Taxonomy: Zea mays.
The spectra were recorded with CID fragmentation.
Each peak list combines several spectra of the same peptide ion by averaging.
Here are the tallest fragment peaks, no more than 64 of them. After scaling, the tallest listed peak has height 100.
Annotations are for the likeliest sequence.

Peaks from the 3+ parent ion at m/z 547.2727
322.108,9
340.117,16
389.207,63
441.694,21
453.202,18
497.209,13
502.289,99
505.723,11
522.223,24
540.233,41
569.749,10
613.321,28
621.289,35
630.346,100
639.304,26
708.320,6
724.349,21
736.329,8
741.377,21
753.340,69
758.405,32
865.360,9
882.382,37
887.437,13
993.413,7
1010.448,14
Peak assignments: 322.108 = b3-H2O, 340.117 = b3, 389.207 = y3, 441.694 = b8++, 453.202 = b4, 497.209 = b9-NH3++, 502.289 = y4, 505.723 = b9++, 522.223 = b5-H2O, 540.233 = b5, 569.749 = b10++, 613.321 = y5-NH3, 621.289 = b6-H2O, 630.346 = y5, 639.304 = b6, 741.377 = y6-NH3, 753.340 = b7, 758.405 = y6, 865.360 = b8-NH3, 882.382 = b8, 887.437 = y7, 993.413 = b9-NH3, 1010.448 = b9
Peptide: SDHISVNEQQIVDR [secure]
Calculated mass: 1638.7962 Da
Intensity explained: 95%
Backbone bonds with an ion: 9 of 13
Order not fixed by the main ion series: S1-H3, V12-R14